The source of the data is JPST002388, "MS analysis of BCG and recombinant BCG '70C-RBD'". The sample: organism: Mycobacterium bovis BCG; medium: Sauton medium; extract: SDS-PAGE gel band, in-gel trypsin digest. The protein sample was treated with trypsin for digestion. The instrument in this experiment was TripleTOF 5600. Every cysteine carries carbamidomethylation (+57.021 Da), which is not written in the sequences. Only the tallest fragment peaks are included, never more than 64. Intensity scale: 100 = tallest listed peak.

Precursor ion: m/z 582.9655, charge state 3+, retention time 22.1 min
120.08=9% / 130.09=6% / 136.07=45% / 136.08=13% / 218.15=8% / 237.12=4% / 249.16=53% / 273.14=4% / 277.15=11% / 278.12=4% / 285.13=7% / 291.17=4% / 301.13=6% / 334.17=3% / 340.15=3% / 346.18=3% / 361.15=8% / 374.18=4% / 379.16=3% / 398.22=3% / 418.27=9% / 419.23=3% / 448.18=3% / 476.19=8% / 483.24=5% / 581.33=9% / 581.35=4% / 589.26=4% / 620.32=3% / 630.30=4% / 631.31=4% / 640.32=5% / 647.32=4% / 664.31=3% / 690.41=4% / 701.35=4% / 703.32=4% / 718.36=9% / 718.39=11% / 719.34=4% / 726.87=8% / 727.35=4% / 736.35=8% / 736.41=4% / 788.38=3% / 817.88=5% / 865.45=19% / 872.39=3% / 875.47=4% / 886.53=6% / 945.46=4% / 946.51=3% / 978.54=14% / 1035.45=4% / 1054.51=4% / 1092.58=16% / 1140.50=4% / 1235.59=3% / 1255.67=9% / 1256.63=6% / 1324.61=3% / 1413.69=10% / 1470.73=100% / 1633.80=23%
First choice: LYGGTYNLFHYSLAK
Reliability: very high
Competing matches: nothing close
Mods: none
Molecular formula: C84H119N19O22
Theoretical neutral mass: 1745.8777 Da
Error: -1.7 ppm
Intensity explained: 67%
Backbone bonds with an ion: 11 of 14
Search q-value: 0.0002
Neutral mass: 1745.875 Da
Order taken from the database: G4-T5, S12-L13, A14-K15
Identified fragments:
  1470.73 y13
  249.16 a2
  136.07 Imm-Y
  1633.80 y14
  865.45 y7
  1092.58 y9
  978.54 y8
  277.15 b2
  718.39 y6
  1413.69 y12
  581.33 y5
  1255.67 y10
  418.27 y4
  120.08 Imm-F
  218.15 y2
  726.87 y13-H2O 2+
  285.13 internal FH
  301.13 internal HY
  727.35 y13-NH3 2+
  273.14 internal HY-CO
  291.17 y5 2+
  334.17 b3
  379.16 internal TYN